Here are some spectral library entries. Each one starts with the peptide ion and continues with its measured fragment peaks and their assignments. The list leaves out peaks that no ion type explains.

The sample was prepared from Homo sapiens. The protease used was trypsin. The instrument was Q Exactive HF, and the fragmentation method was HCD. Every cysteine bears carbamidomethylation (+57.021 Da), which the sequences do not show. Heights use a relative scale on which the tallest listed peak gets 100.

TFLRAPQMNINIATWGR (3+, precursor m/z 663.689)
• 159.092  28 <imm(W)>
• 185.128  11 <internal IA>
• 200.140  18 <internal NI-CO>
• 221.129  51 <a2>
• 228.135  14 <internal NI>
• 232.140  11 <y2>
• 249.123  17 <b2>
• 473.251  12 <b8^2>
• 518.305  16 <b4>
• 519.268  38 <y4>
• 530.269  21 <b9^2>
• 589.346  24 <b5>
• 590.303  100 <y5>
• 703.388  55 <y6>
• 814.448  45 <b7>
• 817.440  90 <y7>
• 870.979  18 <y15^2>
• 930.509  27 <y8>
• 945.495  28 <b8>
• 1059.542  47 <b9>
• 1286.653  17 <b11>
Confidence: very strong

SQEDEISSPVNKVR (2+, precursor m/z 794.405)
• 216.098  50 <b2>
• 460.165  20 <b4>
• 589.212  19 <b5>
• 686.846  16 <y12^2>
• 712.446  28 <y6>
• 785.402  15 <parent-H2O^2>
• 799.481  22 <y7>
• 886.511  100 <y8>
• 999.594  35 <y9>
• 1243.673  23 <y11>
• 1372.703  26 <y12>
Confidence: very strong

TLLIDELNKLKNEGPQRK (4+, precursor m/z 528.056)
• 147.113  4 <y1>
• 187.144  100 <a2>
• 199.181  39 <internal LL-CO>
• 215.140  23 <b2>
• 227.175  7 <internal LL>
• 293.175  5 <y5^2>
• 342.202  5 <internal LID>
• 358.160  6 <internal IDE>
• 535.309  5 <y9^2>
• 556.974  10 <y14^3>
• 585.348  9 <y5>
• 594.671  13 <y15^3>
• 632.360  17 <y16^3>
• 656.379  12 <y11^2>
• 712.922  6 <y12^2>
• 777.444  9 <y13^2>
• 826.447  11 <y14-NH3^2>
• 828.431  11 <y7>
• 834.956  74 <y14^2>
• 891.503  10 <y15^2>
• 1069.610  5 <y9>
Confidence: very strong